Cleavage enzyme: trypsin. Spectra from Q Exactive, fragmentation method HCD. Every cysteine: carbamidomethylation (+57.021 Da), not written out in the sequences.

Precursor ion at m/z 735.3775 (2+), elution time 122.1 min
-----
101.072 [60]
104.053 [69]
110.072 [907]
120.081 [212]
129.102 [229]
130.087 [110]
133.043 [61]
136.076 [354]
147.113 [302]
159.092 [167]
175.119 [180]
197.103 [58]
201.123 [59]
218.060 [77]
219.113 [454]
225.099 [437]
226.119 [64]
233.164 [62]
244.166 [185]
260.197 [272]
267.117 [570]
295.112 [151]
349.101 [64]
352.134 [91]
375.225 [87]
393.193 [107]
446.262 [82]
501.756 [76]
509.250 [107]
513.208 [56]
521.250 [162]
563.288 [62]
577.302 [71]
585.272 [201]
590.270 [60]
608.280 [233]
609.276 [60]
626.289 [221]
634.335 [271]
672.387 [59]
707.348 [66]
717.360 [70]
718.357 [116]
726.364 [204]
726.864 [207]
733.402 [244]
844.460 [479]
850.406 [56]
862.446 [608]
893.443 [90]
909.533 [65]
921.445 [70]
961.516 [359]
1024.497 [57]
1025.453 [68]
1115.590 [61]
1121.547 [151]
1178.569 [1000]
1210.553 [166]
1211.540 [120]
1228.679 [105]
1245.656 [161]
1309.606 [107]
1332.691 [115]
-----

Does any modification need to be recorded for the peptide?
No modifications to list.

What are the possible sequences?
HSSNSLPGLMADLK
Match confidence: 99%

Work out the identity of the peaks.
110.072 imm(H); 844.460 y(8)+; 225.099 b(2)+; 147.113 y(1)+; 260.197 y(2)+; 608.280 b(6)-H2O+; 129.102 y(1)-H2O+; 626.289 b(6)+; 726.864 p-NH3++; 726.364 p-H2O++; 585.272 int(PGLMAD); 1210.553 b(12)+; 1245.656 y(12)+; 1332.691 y(13)+; 130.087 y(1)-NH3+; 893.443 b(9)+; 375.225 y(3)+; 446.262 y(4)+; 577.302 y(5)+; 104.053 imm(M); 197.103 a(2)+; 1024.497 b(10)+; 513.208 b(5)+

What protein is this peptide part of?
Vacuolar protein sorting-associated protein 45 (VPS45, A0A8V1AGN0, Gallus gallus), residues 398 to 411; the same sequence is also encoded elsewhere (other genes: 1).

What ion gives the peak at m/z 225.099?
Ion b(2)+ is the peak at m/z 225.099: the first 2 residues (HS), charge 1+.

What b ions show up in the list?
b2, b5, b6, b9, b10 and b12.